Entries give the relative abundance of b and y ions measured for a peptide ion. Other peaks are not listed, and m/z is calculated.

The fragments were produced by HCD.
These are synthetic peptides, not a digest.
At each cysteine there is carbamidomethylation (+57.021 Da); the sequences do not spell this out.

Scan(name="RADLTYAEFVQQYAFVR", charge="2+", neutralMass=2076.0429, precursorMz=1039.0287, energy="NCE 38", msms=[(175.119,80,"y1"),(228.146,10,"b2"),(274.187,10,"y2"),(343.172,100,"b3"),(421.256,10,"y3"),(456.257,3,"b4"),(460.727,3,"b8++"),(492.293,10,"y4"),(534.261,10,"b9++"),(583.796,10,"b10++"),(655.356,10,"y5"),(720.367,10,"b6"),(783.415,3,"y6"),(791.405,13,"b7"),(911.473,13,"y7"),(920.447,43,"b8"),(1010.542,13,"y8"),(1067.516,40,"b9"),(1157.610,30,"y9"),(1166.584,27,"b10"),(1286.653,13,"y10"),(1294.643,20,"b11"),(1357.690,17,"y11"),(1422.701,3,"b12"),(1520.753,13,"y12"),(1621.801,10,"y13"),(1734.885,17,"y14")])

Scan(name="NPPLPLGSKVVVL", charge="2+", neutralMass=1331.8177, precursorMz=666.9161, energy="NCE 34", msms=[(132.102,19,"y1"),(212.103,66,"b2"),(231.170,58,"y2"),(309.156,100,"b3"),(330.239,3,"y3"),(422.240,65,"b4"),(456.300,39,"y9++"),(502.300,9,"b10++"),(512.842,2,"y10++"),(551.835,4,"b11++"),(557.402,9,"y5"),(561.368,2,"y11++"),(601.369,1,"b12++"),(609.895,42,"y12++"),(632.377,4,"b6"),(644.434,3,"y6"),(689.398,3,"b7"),(701.456,20,"y7"),(776.430,6,"b8"),(814.540,7,"y8"),(904.525,6,"b9"),(911.592,83,"y9"),(1003.594,8,"b10"),(1024.677,8,"y10"),(1102.662,11,"b11"),(1121.729,37,"y11")])

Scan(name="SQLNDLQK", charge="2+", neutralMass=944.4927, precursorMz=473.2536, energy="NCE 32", msms=[(147.113,13,"y1"),(216.098,72,"b2"),(275.171,19,"y2"),(329.182,5,"b3"),(388.255,16,"y3"),(503.282,15,"y4"),(558.252,1,"b5"),(617.325,43,"y5"),(730.409,100,"y6")])